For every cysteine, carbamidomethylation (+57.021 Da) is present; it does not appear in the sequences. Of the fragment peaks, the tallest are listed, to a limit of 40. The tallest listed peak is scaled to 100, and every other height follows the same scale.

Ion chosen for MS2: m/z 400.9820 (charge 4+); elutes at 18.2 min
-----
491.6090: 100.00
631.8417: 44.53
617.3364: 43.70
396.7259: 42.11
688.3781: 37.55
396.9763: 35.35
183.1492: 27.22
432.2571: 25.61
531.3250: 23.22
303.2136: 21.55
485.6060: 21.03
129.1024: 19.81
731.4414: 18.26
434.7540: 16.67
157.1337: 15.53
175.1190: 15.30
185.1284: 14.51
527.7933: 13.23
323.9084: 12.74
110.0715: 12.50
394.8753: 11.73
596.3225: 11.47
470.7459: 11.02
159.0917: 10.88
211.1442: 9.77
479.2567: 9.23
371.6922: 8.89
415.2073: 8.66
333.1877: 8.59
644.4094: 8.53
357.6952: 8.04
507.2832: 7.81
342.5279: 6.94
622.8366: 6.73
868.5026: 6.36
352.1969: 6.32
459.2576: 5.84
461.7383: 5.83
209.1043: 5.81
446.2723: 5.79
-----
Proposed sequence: KPIAHWHSLVEKR, secure, 99%
Formula: C74H117N23O17
Precursor error: -0.6 ppm
Observed mass: 1599.899 Da
Residues whose order the peaks leave open: none
Annotated peaks: imm H (110.0715), internal IA-CO (157.1337), imm W (159.0917), y1 (175.1190), internal PI-CO (183.1492), internal IA (185.1284), internal AH (209.1043), internal PI (211.1442), y2 (303.2136), y8³⁺ (352.1969), parent-NH3⁴⁺ (396.7259), parent-NH3⁴⁺ 13C (396.9763), y3 (432.2571), y7²⁺ (434.7540), y11³⁺ (459.2576), b8-NH3²⁺ (470.7459), b8²⁺ (479.2567), y12³⁺ (491.6090), y8²⁺ (527.7933), y4 (531.3250), y9²⁺ (596.3225), y10-H2O²⁺ (622.8366), y10²⁺ (631.8417), y5 (644.4094), y11²⁺ (688.3781), y6 (731.4414), y7 (868.5026)

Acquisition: The sample: run type: standard. The fragments were produced by HCD. These are synthetic peptides, not a digest.